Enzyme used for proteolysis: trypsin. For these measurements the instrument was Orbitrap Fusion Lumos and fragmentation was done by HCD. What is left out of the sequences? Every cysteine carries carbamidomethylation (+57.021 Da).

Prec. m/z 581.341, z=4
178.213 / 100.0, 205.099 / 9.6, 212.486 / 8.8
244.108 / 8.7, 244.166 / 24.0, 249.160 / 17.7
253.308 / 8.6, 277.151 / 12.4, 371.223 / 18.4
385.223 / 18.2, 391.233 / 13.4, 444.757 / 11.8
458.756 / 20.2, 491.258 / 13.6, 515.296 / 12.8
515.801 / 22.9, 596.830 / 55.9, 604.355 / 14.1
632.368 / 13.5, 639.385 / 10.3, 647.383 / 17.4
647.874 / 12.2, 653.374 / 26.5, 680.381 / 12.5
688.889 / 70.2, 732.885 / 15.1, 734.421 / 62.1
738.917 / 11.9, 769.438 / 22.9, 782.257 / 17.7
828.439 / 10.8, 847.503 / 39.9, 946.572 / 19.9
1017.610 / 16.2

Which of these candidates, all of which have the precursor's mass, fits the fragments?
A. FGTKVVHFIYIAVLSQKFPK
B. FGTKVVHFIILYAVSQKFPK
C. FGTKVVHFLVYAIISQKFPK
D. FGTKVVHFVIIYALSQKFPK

Option A, FGTKVVHFIYIAVLSQKFPK. Per candidate, the matched b and y ions number 16 for A, 10 for B, 11 for C and 10 for D.

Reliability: 99%
Annotation: 205.099 = b2 | 244.166 = y2 | 385.223 = b7 2+ | 391.233 = y3 | 458.756 = b8 2+ | 491.258 = int SQKF | 515.296 = b9 2+ | 596.830 = b10 2+ | 632.368 = b6 | 647.383 = y5 | 653.374 = b11 2+ | 680.381 = b12-NH3 2+ | 688.889 = b12 2+ | 734.421 = y6 | 769.438 = b7 | 847.503 = y7 | 946.572 = y8 | 1017.610 = y9